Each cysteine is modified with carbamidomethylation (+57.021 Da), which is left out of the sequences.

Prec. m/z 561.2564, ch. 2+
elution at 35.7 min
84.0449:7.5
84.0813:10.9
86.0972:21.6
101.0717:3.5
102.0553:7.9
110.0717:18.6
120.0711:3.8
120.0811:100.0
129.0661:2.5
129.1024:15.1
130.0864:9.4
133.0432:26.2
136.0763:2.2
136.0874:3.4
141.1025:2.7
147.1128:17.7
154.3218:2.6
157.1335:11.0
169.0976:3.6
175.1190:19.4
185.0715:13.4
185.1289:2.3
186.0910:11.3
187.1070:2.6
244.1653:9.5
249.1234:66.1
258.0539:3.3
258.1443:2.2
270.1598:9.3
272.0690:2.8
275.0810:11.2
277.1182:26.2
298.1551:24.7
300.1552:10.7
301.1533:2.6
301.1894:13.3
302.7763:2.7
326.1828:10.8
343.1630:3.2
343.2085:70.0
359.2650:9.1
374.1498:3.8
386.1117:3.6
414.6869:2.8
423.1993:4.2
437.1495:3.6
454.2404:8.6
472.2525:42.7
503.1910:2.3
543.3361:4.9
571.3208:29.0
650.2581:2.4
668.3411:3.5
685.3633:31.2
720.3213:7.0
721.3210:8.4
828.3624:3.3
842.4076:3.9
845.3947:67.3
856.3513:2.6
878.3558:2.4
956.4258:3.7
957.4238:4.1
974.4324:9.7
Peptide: FECNVEPAR
P(correct): 99%
Not ruled out: none
Molecular formula: C47H72N14O16S | Calculated mass: 1120.4971 Da | Precursor mass error: +1.0 ppm | Matched intensity: 68% | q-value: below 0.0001 | Source protein: Titin (sls, Q9I7U4) | Neutral mass: 1120.498 Da
Fragment assignments:
| m/z | ion |
|---|---|
| 84.04 | imm E-H2O |
| 102.06 | imm E |
| 120.08 | imm F |
| 133.04 | imm C(cam) |
| 141.10 | internal PA-CO |
| 169.10 | internal PA |
| 175.12 | y1 |
| 249.12 | a2 |
| 275.08 | internal CN |
| 277.12 | b2 |
| 326.18 | y3-NH3 |
| 343.16 | internal NVE |
| 343.21 | y3 |
| 374.15 | internal CNV |
| 414.69 | y7-NH3²⁺ |
| 423.20 | y7²⁺ |
| 437.15 | b3 |
| 454.24 | y4-H2O |
| 472.25 | y4 |
| 503.19 | internal ECNV |
| 571.32 | y5 |
| 650.26 | b5 |
| 668.34 | y6-NH3 |
| 685.36 | y6 |
| 828.36 | y7-NH3 |
| 845.39 | y7 |
| 956.43 | y8-H2O |
| 957.42 | y8-H2O+i |
| 974.43 | y8 |

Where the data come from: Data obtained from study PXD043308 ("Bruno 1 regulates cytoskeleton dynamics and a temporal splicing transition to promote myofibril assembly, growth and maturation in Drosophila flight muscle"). Species of origin: Drosophila melanogaster. Sample conditions: material: flight muscle. The proteins had been digested by trypsin. Acquisition: HCD on Q Exactive HF.